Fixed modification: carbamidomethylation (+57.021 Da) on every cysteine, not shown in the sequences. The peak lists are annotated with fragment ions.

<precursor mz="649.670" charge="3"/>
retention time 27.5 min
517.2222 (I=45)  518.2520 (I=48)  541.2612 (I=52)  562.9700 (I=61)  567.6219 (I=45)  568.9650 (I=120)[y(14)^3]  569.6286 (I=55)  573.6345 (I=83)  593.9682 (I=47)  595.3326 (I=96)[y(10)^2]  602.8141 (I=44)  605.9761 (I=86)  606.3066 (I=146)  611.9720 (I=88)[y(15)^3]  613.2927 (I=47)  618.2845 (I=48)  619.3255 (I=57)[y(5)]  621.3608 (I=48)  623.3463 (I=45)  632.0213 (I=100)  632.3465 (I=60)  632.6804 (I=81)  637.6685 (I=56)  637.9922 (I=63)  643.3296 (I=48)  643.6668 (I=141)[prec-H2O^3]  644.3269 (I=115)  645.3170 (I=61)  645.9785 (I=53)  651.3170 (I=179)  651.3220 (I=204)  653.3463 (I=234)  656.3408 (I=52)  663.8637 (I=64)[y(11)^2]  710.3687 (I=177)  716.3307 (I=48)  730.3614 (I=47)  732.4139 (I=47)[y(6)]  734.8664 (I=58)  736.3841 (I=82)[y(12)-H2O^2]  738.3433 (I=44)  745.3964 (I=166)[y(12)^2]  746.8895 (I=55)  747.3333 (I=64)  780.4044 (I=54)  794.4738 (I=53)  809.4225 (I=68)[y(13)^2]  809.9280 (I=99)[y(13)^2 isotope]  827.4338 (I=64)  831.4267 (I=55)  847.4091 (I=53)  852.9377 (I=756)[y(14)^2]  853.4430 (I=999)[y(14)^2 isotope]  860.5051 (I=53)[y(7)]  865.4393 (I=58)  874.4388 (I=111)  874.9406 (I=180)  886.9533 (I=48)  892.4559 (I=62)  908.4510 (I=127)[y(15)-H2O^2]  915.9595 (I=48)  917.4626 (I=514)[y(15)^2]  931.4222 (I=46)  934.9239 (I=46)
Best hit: IESQYHSIEKLEEITK
Estimated probability: 0.99
Calculated mass: 1945.9997 Da; Share of listed intensity explained: 49%; Bond coverage: 9 of 15; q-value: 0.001; Precursor neutral mass: 1945.988 Da

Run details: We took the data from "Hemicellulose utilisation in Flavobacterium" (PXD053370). The sample was taken from Flavobacterium sp. F52. Sample conditions: strain: DSM2064 (UW101); material: whole cells; medium: minimal A medium with glucose. Cleavage enzyme: trypsin. Spectra were acquired on Orbitrap Fusion.